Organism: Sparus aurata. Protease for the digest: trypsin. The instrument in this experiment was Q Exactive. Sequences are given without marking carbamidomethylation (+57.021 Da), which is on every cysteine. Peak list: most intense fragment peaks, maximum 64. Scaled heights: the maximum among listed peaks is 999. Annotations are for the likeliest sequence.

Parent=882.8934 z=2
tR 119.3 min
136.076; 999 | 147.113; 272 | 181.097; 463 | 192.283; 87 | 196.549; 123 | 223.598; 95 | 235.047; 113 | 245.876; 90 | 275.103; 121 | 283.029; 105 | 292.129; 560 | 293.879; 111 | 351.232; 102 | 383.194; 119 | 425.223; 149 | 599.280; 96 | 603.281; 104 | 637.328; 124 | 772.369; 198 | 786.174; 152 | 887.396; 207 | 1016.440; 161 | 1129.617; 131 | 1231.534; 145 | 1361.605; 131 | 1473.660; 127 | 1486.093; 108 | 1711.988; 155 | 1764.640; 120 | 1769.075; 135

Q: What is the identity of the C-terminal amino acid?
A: It is lysine (K).

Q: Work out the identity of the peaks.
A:
136.076 → Imm-Y
147.113 → y1
275.103 → b2-NH3
292.129 → b2
425.223 → y3
603.281 → b5-H2O
772.369 → y6
887.396 → y7
1016.440 → y8
1231.534 → y10
1473.660 → y12

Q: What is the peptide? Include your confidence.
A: {"YQLESQEN[+0.9840]FEAFMK": "99%"}